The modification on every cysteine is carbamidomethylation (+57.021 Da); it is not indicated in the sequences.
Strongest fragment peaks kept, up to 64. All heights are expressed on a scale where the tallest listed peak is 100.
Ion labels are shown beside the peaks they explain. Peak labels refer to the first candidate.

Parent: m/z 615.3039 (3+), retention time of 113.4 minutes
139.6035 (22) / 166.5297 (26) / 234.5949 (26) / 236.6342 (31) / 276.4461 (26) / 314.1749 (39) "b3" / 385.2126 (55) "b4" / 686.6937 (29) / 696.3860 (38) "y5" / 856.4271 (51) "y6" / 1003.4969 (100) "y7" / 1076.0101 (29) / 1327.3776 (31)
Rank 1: (+42.01)-ASLAAANAEFCFNLFR (confidence 90%)
Precursor error: +9.5 ppm | Intensity explained: 56% | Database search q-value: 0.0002 | From protein: Serpin B7 (SERPINB7, O75635) | Residues: 2-17 | Organism: Homo sapiens

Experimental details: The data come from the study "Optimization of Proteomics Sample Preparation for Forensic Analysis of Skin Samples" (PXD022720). The sample was prepared from Homo sapiens. Pooled skin (3 mg) lysed in RapiGest or ProteaseMAX in ammonium bicarbonate by sonication and heating; DTT reduction, iodoacetamide alkylation, trypsin digestion 3 or 16 h at 37 or 50 °C; analysed on a Q Exactive. Experimental condition: material: epidermal skin (pooled from donors); extract: ProteaseMAX surfactant; time: 16 h trypsin digestion; digestion temperature: 37 °C. The enzyme used for digestion was trypsin. The instrument used was Q Exactive.